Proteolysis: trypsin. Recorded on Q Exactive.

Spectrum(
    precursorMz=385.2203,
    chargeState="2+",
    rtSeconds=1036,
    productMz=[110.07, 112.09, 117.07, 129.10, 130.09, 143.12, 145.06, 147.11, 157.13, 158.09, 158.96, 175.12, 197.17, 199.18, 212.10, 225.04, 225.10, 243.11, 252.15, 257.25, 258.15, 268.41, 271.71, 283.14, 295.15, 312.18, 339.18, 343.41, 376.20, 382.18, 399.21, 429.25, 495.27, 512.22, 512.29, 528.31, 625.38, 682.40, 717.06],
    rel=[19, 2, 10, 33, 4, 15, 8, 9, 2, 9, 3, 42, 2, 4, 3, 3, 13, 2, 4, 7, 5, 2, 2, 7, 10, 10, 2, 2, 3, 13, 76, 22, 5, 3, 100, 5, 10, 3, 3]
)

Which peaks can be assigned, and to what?
Imm-H 110.07
Imm-R-NH3 112.09
a_2 117.07
b_2 145.06
y_1-NH3 158.09
y_1 175.12
int(SH) 225.10
b_3 258.15
y_2-NH3 295.15
y_2 312.18
y_3-NH3 382.18
y_3 399.21
y_4-NH3 495.27
y_4 512.29
y_5 625.38
y_6 682.40

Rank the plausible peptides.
{"SGIISHR": 0.99}

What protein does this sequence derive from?
Calcium/sodium antiporter (FUT82_07185, A0A0B7GS60, Treponema phagedenis), residues 314 to 320.